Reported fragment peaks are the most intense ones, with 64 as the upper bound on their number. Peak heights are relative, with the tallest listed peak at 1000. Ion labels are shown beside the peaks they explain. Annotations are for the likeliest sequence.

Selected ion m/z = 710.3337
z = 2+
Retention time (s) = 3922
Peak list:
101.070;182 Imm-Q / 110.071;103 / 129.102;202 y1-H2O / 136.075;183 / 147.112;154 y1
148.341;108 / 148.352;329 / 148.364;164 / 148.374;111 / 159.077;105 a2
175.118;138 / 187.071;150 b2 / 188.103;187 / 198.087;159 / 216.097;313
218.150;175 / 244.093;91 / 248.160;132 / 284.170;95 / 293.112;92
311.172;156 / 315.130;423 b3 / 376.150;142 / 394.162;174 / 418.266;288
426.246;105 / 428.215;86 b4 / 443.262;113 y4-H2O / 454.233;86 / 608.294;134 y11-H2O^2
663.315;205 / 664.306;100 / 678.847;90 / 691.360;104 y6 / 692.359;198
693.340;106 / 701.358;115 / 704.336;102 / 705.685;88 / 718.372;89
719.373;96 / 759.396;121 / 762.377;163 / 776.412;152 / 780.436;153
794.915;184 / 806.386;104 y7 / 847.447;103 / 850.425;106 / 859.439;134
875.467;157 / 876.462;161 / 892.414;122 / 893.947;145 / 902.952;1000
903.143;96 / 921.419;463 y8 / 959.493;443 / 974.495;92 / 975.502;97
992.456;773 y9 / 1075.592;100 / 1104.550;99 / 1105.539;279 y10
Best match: ADQLAN[+0.9840]DTENSLK
Confidence: 65%
Lower-ranked matches: ADQLAN[+0.9840]DTENSIK [35%]
The sequence fits with Ile and with Leu.
Neutral mass: 1418.653 Da

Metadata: Sample conditions: organism: Saccharomyces cerevisiae. Peptides were produced with trypsin as the protease. The method of fragmentation was HCD.